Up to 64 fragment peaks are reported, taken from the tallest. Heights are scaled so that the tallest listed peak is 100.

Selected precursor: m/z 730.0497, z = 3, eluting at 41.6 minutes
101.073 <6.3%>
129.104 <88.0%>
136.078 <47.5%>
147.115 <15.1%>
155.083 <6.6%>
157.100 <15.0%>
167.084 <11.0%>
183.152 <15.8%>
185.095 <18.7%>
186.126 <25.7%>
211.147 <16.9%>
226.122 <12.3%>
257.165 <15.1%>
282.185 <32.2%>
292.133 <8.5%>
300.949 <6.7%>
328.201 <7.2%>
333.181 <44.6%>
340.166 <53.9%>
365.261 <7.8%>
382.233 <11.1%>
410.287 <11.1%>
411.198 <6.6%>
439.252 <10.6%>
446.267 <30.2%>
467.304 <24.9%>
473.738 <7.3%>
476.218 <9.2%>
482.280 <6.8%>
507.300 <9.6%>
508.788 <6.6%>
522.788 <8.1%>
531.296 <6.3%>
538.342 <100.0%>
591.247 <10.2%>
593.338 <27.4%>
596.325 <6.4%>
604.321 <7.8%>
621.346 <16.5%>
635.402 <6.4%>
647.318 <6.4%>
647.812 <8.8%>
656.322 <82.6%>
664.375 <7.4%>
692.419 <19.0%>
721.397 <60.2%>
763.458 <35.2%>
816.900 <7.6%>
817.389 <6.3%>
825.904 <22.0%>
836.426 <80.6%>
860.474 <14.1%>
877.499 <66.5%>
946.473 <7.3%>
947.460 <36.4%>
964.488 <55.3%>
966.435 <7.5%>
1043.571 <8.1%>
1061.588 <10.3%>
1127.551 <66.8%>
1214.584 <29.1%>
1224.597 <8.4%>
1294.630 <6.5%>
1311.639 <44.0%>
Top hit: AGKPLAPGANPSYQDGAFLGEK
Est. probability: 0.99
Modified residues: none
Calculated mass: 2187.0960 Da
Bond coverage: 17 of 21
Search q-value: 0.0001
Measured neutral mass: 2187.127 Da
Labelled peaks:
mz,ion
147.115,y1 +K
333.181,y3 +GE
446.267,y4 +L
593.338,y5 +F
664.375,y6 +A
721.397,y7 +G
836.426,y8 +D
964.488,y9 +Q
1127.551,y10 +Y
1214.584,y11 +S
1311.639,y12 +P
656.322,y12^2
825.904,y16^2
257.165,b3 +AGK
467.304,b5 +PL
538.342,b6 +A
635.402,b7 +P
692.419,b8 +G
763.458,b9 +A
382.233,b9^2
877.499,b10 +N
439.252,b10^2
1061.588,b12 +PS
531.296,b12^2
129.104,y1-H2O
946.473,y9-H2O
947.460,y9-NH3
473.738,y9-H2O^2
647.318,y12-H2O^2
647.812,y12-NH3^2
816.900,y16-H2O^2
817.389,y16-NH3^2
860.474,b10-NH3
1043.571,b12-H2O
522.788,b12-NH3^2
604.321,b13-NH3^2
101.073,a2
155.083,internal PG
157.100,internal PS-CO
167.084,internal PS-H2O
183.152,internal PL-CO
185.095,internal PS
186.126,internal GK
211.147,internal PL
226.122,internal APG
282.185,internal PLA
292.133,internal YQ
340.166,internal PGAN
476.218,internal PSYQ
507.300,internal PLAPGA
591.247,internal PSYQD
136.078,imm. Y

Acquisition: The sample: material: bacterial cells; medium: meat simulation medium; time: exponential growth phase. Protein digestion was performed with trypsin. The instrument was Q Exactive HF-X, and the fragmentation method was HCD.